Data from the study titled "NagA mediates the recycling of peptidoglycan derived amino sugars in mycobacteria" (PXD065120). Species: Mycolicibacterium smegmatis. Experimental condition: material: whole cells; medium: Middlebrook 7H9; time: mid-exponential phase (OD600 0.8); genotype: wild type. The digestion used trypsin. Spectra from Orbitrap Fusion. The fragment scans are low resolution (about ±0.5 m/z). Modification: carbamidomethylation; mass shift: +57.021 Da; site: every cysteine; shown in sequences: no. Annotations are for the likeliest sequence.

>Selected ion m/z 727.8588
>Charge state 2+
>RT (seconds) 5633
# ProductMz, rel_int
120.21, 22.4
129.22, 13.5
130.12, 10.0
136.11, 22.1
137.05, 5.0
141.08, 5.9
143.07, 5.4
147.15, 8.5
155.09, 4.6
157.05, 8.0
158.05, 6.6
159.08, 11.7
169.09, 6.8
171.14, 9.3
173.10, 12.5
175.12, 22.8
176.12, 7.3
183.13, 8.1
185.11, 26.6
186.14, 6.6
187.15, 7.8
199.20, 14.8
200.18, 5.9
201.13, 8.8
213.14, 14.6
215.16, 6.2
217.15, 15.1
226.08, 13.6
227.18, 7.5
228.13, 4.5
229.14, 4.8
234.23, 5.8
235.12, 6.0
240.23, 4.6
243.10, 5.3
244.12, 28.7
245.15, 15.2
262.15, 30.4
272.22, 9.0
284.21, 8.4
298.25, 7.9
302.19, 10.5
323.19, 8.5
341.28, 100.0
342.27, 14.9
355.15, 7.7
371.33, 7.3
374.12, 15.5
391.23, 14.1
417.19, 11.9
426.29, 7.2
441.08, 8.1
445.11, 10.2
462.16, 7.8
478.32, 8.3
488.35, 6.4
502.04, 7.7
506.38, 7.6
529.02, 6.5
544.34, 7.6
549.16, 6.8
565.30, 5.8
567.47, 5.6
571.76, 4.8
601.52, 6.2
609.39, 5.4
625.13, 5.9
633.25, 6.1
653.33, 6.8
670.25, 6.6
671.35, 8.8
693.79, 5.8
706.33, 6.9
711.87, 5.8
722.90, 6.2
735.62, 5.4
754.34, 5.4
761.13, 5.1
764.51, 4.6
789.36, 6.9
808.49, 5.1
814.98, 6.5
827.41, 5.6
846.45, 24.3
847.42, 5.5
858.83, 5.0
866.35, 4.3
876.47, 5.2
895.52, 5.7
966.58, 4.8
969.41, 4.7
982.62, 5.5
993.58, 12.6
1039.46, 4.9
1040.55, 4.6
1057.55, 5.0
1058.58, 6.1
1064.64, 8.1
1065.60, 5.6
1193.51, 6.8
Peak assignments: y1 +K at 147.15 | y3 +PP at 341.28 | y4 +F at 488.35 | y8 at 846.45 | y9 +F at 993.58 | y10 +A at 1064.64 | b2 +FN at 262.15 | b3 +E at 391.23 | b4 +A at 462.16 | b5 +F at 609.39 | y1-H2O at 129.22 | y3-H2O at 323.19 | b3-NH3 at 374.12 | b4-NH3 at 445.11 | a2 at 234.23 | b2-H2O or y2 at 244.12 | y8 isotope at 847.42 | y10 isotope at 1065.60
Assignment: FNEAFGPFGFPPK (high, 99%)
Theoretical neutral mass: 1453.7030 Da
Mass error: +0.0 ppm
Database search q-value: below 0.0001
Protein match: Long-chain-fatty-acid--AMP ligase FadD32 (fadD32, A0R618)
Observed mass: 1453.703 Da